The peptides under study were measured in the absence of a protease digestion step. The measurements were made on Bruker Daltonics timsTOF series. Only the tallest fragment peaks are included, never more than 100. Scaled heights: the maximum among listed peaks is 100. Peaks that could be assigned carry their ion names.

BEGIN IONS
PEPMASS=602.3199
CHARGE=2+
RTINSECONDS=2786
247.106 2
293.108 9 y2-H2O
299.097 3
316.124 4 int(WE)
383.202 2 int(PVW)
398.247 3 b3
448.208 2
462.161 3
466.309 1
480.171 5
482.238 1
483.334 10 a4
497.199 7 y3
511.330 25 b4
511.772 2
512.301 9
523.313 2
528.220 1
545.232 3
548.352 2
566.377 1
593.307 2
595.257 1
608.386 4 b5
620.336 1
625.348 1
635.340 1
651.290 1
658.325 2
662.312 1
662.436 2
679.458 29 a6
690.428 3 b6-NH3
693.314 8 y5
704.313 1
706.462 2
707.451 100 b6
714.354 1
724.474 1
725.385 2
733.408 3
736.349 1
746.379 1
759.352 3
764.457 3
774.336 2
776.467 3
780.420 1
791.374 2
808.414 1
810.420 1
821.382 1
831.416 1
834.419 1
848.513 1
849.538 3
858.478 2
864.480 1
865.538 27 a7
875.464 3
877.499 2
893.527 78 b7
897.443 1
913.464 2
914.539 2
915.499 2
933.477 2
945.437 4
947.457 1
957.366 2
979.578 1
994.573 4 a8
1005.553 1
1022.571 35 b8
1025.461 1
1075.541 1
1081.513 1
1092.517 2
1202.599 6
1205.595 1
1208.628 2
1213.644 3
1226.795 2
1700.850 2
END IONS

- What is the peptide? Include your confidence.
  1. RLQLPVWEY, 0.99
Likely also present: IFWTLPHEY, charge 2, m/z 603.30; its peaks: y4 545.232, y6 759.352, y7 945.437, y8 1092.517